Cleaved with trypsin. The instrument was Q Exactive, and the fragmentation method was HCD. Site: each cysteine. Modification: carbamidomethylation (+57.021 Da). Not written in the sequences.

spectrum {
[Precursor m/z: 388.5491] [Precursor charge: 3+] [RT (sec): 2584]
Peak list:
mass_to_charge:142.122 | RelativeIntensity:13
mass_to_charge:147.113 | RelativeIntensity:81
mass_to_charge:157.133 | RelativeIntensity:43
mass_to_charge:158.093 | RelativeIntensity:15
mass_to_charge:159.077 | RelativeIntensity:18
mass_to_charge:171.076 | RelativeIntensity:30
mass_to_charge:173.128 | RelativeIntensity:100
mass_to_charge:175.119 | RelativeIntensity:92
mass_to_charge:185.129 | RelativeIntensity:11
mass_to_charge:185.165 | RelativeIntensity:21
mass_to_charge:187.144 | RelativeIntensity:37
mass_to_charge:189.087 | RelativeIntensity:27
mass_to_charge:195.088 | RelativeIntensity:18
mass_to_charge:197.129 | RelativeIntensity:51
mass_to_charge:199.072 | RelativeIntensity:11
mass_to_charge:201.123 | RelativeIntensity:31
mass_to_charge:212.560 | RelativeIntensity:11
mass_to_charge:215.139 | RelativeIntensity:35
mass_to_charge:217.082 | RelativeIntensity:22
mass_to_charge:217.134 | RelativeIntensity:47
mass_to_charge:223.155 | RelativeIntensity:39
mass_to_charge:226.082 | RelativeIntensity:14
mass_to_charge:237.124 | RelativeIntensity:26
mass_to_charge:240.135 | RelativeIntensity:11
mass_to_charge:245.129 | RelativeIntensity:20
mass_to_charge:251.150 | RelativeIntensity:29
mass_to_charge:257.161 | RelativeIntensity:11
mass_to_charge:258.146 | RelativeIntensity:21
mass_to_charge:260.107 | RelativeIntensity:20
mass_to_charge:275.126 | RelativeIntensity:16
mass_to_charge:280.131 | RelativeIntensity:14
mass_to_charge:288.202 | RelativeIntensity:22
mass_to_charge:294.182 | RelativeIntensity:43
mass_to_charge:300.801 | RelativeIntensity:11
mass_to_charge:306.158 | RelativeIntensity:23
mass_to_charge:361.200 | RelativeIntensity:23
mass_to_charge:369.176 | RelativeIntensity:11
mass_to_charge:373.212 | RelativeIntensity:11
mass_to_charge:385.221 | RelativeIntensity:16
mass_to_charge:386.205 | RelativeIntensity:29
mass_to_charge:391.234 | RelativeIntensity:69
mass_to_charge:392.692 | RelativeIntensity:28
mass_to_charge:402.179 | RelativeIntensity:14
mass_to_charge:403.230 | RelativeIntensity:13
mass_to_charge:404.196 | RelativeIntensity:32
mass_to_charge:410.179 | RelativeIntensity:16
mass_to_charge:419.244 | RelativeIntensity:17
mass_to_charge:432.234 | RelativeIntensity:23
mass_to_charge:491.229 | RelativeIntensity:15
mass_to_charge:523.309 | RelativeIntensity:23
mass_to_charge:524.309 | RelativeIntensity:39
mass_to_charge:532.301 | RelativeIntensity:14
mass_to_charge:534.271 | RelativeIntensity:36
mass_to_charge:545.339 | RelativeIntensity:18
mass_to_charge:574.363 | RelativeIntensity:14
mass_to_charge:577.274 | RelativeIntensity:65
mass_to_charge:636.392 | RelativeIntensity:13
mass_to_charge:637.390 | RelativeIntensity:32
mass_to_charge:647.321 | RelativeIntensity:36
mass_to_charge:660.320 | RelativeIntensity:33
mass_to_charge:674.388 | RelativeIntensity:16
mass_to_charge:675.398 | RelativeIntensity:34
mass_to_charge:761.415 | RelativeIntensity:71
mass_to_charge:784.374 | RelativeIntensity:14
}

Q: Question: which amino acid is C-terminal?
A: Lysine, i.e. K.

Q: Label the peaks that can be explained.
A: {"y1": 147.113, "a2": 223.155, "b2": 251.150, "y2": 294.182, "y3": 391.234, "b6": 660.320}

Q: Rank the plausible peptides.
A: LHHGTNIPFK
Match confidence: almost certain

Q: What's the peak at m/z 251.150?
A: The ion observed at m/z 251.150 is b2. It represents the first 2 residues (LH), charge 1+.

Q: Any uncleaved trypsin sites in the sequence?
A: Zero.

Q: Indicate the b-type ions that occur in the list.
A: b2 and b6.

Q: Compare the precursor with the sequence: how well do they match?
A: From the calculated m/z, 388.5489, an error of +0.6 ppm follows.